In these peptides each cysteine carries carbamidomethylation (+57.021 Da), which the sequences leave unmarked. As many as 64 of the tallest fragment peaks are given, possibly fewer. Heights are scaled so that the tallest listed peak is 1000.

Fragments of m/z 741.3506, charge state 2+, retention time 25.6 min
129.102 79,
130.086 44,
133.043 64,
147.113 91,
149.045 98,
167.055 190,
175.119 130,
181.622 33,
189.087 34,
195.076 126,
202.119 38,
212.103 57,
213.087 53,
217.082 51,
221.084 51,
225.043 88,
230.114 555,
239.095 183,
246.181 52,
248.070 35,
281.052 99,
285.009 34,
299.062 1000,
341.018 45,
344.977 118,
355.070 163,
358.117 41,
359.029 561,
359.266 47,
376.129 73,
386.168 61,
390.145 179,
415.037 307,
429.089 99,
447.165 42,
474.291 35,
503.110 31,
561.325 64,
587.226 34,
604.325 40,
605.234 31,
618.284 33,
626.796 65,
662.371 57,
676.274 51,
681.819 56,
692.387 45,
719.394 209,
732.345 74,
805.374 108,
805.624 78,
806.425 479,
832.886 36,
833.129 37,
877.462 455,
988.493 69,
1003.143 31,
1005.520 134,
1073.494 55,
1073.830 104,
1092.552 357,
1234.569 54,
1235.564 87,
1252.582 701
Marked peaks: {"y12": 1252.58, "b2": 230.11, "y8": 806.43, "y9": 877.46, "y11": 1092.55, "y7": 719.39, "b3": 390.15, "y10": 1005.52, "y1": 147.11, "y12-NH3": 1235.56, "y1-H2O": 129.10, "precursor-H2O²⁺": 732.35, "QCS internal": 376.13, "y10-NH3": 988.49, "y12²⁺": 626.80, "imm. C(cam)": 133.04, "y5": 561.33, "y6": 662.37, "b2-H2O": 212.10, "y13-H2O²⁺": 681.82, "y12-H2O": 1234.57, "b2-NH3": 213.09, "y2": 246.18, "b6": 676.27, "y3": 359.27, "y1-NH3": 130.09, "CSQA internal": 447.17, "QCS-H2O internal": 358.12, "a2": 202.12, "y4": 474.29, "CS internal": 248.07, "TS internal": 189.09, "b5-H2O": 587.23, "y12-NH3²⁺": 618.28, "b5": 605.23}
Shortlist:
#1 TQCSQASGTSDLVK, 99%
Mods: only the fixed ones
Precursor mass error: +2.6 ppm
Explained intensity: 53%
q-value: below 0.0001

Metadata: Taxonomy: Cricetulus griseus. The sample: strain: CHO-K1GS (non-antibody producing); material: cell pellet; medium: CD FortiCHO with 4 mM L-glutamine; treatment: cycloheximide before harvest; dose: 100 µg/ml for 5 min; time: 96 h (exponential phase). Protein digestion was performed with trypsin. Spectra were acquired by HCD fragmentation; the instrument was Orbitrap Eclipse.